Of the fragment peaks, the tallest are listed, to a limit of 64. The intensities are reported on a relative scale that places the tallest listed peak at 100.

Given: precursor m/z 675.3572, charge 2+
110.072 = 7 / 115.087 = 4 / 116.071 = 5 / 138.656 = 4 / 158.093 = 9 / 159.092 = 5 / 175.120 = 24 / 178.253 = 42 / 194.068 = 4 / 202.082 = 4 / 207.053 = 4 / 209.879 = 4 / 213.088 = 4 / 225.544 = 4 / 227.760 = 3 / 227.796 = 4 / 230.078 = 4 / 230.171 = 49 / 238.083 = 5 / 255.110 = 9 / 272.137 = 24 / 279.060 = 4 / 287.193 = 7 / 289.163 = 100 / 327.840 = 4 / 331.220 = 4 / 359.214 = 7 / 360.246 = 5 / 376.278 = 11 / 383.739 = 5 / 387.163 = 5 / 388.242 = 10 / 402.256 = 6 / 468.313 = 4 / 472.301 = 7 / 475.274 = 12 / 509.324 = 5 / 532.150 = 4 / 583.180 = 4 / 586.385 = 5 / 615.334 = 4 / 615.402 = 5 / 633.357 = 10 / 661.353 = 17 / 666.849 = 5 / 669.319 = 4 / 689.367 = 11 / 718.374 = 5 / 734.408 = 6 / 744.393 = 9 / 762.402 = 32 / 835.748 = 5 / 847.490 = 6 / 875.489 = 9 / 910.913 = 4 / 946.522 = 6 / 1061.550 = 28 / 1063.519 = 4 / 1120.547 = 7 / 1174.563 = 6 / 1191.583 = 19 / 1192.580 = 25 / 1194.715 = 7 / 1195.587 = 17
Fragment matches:
175.120  y1
289.163  y2
689.367  y6
1063.519  y9
287.193  b1
388.242  b2
475.274  b3
661.353  b4
762.402  b5
875.489  b6
946.522  b7
1061.550  b8
158.093  y1-NH3
272.137  y2-NH3
387.163  y3-NH3
744.393  b5-H2O
360.246  a2
633.357  a4
734.408  a5
847.490  a6
666.849  parent-NH3(2+)
202.082  internal DN-CO
230.078  internal DN
159.092  immonium W
230.171  intact tag
Assignment: (+229.16)-GTSWTLADNR
P(correct): 0.99
Modifications: a TMT 6/10/11-plex tag on the N-terminus
Formula: C55[13C]4H93N16[15N]O19
Calculated mass: 1348.6938 Da
Precursor error: +4.5 ppm
Intensity explained: 59%
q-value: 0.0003
Protein: GerMN domain-containing protein (Dhaf_0896, B8FY72)
Species: Desulfitobacterium hafniense
Residues whose order the peaks leave open: none

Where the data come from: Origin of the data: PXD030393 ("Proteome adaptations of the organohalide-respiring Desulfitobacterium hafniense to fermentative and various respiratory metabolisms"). Species: Desulfitobacterium hafniense DCB-2. Experimental condition: strain: DCB-2; material: cells; extract: OFF-Gel peptide fraction; fraction: 03. Proteins were proteolysed with trypsin. Setup: Orbitrap Fusion Lumos, HCD.